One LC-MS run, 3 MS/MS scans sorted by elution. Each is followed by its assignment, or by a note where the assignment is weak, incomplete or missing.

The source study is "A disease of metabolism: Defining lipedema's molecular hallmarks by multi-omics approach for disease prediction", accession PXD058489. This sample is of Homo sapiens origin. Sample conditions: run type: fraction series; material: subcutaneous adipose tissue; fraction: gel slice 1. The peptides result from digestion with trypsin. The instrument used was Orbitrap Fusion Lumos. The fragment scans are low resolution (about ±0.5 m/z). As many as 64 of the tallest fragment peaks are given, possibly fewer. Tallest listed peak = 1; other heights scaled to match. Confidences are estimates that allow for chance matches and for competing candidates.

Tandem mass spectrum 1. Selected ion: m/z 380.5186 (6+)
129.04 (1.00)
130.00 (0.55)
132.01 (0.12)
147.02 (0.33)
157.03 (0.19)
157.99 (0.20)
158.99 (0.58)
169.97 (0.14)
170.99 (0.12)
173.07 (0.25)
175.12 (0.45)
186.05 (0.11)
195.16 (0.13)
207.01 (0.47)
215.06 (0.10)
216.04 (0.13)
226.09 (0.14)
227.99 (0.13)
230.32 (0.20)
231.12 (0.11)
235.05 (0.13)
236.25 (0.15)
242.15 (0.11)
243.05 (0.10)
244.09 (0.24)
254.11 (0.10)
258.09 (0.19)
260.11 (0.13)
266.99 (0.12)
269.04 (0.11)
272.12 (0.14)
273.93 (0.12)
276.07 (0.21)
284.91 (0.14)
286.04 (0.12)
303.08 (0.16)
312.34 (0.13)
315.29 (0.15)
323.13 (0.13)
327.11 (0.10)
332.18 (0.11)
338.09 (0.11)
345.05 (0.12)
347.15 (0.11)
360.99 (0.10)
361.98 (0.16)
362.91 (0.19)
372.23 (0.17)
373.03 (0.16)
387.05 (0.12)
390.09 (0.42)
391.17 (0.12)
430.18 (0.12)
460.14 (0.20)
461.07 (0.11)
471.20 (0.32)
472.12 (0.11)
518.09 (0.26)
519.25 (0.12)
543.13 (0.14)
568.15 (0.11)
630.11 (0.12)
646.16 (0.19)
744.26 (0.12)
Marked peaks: nothing assigned
Leading candidate: unassigned
Observed mass: 2277.068 Da

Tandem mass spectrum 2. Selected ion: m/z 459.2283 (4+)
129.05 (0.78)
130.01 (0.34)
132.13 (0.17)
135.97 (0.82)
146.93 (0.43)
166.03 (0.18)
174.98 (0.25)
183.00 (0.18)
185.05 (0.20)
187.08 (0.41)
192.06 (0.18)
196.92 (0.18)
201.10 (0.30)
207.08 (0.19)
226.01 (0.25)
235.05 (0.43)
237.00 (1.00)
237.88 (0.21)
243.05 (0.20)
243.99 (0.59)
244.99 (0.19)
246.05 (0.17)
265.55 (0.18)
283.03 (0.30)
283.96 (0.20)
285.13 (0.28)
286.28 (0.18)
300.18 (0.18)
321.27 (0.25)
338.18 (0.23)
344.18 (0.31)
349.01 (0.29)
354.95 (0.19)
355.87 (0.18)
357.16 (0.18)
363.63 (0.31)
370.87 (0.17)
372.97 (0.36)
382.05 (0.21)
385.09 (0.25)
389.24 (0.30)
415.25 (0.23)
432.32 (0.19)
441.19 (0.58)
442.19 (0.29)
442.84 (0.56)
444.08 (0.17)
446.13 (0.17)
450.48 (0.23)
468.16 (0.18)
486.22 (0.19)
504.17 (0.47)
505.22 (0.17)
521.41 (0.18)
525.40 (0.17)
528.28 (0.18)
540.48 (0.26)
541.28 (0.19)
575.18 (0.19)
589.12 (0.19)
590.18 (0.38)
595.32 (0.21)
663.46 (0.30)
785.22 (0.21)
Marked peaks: nothing assigned
Leading candidate: not identified
Observed mass: 1832.884 Da

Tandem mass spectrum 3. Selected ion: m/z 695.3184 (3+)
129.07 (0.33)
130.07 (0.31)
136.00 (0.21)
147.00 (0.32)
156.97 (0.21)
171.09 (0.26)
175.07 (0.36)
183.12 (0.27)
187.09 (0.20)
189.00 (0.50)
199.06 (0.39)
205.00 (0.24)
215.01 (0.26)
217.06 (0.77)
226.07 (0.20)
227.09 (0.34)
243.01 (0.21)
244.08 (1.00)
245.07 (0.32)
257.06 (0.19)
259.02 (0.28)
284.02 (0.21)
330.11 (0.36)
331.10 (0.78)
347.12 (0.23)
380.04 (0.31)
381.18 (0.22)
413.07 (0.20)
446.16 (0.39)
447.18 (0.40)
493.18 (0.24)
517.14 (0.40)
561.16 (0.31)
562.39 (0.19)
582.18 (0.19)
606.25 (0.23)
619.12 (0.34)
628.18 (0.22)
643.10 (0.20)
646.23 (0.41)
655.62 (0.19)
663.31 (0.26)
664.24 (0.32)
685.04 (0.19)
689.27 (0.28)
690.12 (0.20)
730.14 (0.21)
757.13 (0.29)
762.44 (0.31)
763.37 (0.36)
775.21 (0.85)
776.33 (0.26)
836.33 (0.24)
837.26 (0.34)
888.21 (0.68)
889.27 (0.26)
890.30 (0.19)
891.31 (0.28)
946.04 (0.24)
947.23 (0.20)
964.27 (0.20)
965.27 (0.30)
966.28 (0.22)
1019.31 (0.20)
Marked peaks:
y1-H2O: 129.07
y1: 147.00
b2: 205.00
y2-H2O: 226.07
y2: 244.08
y5++: 259.02
y3: 331.10
y4-NH3: 413.07
b4: 447.18
y5: 517.14
y10++: 561.16
b6: 619.12
y6-H2O: 628.18
y6: 646.23
b12++: 655.62
prec-H2O+++: 689.27
b7-H2O: 730.14
y7: 775.21
y7 iso1: 776.33
y8: 888.21
y8 iso1: 889.27
b9: 964.27
y9: 1019.31
Leading candidate: FGLEGDEESTMLEESVSPK (99%)
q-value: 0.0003 | Protein's organism: Homo sapiens | Observed mass: 2082.933 Da